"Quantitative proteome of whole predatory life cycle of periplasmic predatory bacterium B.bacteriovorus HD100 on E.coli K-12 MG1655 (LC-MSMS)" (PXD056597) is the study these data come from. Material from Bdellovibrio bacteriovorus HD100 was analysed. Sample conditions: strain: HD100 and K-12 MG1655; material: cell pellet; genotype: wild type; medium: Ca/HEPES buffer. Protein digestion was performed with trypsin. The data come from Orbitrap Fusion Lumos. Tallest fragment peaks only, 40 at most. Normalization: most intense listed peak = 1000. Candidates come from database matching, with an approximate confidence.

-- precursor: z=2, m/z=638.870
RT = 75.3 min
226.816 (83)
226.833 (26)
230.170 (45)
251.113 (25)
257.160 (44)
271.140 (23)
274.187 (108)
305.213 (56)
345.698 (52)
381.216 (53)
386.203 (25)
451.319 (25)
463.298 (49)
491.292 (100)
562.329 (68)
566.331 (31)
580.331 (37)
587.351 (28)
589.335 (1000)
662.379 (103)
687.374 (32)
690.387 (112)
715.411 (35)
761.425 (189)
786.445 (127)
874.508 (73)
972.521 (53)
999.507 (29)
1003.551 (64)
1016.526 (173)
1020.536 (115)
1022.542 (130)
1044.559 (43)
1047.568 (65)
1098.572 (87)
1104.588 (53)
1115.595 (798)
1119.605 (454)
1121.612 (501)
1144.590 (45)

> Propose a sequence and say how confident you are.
{"[+304.2071]-WAQALERV": "99%"}

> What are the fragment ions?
{"b4": 761.425, "y7": 786.445, "b3": 690.387, "y2": 274.187, "b1": 491.292, "b5": 874.508, "b2": 562.329, "b6": 1003.551, "whole tag": 305.213, "a1": 463.298, "y2-NH3": 257.160, "b7++": 580.331, "y6": 715.411, "y5": 587.351, "y3-NH3": 386.203, "internal AQA": 271.140}

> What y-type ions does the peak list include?
y2, y5, y6 and y7.

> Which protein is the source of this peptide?
Glycerol kinase (glpK, Q6MJQ2), residues 488 to 495.

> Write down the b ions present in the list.
b1, b2, b3, b4, b5, b6 and b7.

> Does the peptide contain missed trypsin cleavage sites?
1, located after R7.